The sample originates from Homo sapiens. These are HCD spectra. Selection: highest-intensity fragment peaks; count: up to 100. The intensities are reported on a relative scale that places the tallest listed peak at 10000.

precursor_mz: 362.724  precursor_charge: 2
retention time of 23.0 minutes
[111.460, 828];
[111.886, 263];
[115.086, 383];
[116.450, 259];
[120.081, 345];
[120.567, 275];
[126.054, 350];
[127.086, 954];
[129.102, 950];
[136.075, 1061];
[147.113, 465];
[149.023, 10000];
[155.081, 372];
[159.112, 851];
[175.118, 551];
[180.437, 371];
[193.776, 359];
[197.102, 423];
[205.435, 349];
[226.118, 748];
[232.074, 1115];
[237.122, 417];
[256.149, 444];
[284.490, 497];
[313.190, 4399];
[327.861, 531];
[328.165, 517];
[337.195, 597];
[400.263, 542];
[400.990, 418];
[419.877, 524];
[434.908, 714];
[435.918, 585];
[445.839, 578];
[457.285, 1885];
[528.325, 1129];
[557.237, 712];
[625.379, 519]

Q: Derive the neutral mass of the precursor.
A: The value is 723.433 Da, the product of (m/z − 1.00728) and 2.

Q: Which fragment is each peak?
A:
- y1 +K, 147.113
- y3 +RP, 400.263
- y4 +G, 457.285
- y5 +A, 528.325
- y6 +P, 625.379
- y6(2+), 313.190
- y1-H2O, 129.102
- y5-NH3(2+), 256.149
- int. PAG, 226.118

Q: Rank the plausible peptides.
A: VPAGRPK
Reliability: confident, 98%

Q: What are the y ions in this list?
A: y1, y3, y4, y5 and y6.

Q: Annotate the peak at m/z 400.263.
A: At m/z 400.263: y3, corresponding to the last 3 residues (RPK), charge 1+.